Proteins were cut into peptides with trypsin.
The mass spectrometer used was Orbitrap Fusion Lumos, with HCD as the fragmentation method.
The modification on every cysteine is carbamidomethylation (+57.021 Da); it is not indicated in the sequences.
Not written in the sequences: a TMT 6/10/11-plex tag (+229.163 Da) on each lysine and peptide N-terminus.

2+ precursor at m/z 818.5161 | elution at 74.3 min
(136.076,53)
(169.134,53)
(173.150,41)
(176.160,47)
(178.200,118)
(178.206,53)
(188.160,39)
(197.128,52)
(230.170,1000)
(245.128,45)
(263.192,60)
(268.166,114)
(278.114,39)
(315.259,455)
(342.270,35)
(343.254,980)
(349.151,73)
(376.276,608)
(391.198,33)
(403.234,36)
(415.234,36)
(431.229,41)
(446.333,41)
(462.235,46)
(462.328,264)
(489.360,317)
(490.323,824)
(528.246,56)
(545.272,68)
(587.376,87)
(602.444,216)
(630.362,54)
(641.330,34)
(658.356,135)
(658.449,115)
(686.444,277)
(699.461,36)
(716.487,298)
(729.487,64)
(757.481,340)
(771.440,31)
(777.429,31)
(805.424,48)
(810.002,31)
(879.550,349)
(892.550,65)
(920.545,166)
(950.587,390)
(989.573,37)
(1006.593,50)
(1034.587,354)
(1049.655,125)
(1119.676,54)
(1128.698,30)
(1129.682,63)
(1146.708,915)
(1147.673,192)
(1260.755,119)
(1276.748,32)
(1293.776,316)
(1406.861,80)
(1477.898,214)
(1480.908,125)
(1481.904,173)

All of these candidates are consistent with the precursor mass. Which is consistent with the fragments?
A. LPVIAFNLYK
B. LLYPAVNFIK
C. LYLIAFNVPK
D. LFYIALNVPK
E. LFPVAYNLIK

Option E. The b and y ion matches total 4 for A, 6 for B, 6 for C, 8 for D and 18 for E.

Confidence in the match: near certain, 99%
Fragment assignments: 136.076 (Y immonium) | 169.134 (int(PV-CO)) | 197.128 (int(PV)) | 230.170 (whole tag) | 245.128 (int(FP)) | 268.166 (int(PVA)) | 278.114 (int(YN)) | 315.259 (a1) | 343.254 (b1) | 349.151 (int(AYN)) | 376.276 (y1) | 391.198 (int(YNL)) | 415.234 (int(FPVA)) | 431.229 (int(PVAY)) | 462.235 (int(AYNL)) | 462.328 (a2) | 489.360 (y2) | 490.323 (b2) | 545.272 (int(PVAYN)) | 587.376 (b3) | 602.444 (y3) | 658.356 (int(PVAYNL)) | 658.449 (a4) | 686.444 (b4) | 699.461 (y4-NH3) | 716.487 (y4) | 729.487 (a5) | 757.481 (b5) | 810.002 (precursor-NH3++) | 879.550 (y5) | 892.550 (a6) | 920.545 (b6) | 950.587 (y6) | 1006.593 (a7) | 1034.587 (b7) | 1049.655 (y7) | 1119.676 (a8) | 1146.708 (y8) | 1147.673 (b8) | 1260.755 (b9) | 1276.748 (y9-NH3) | 1293.776 (y9)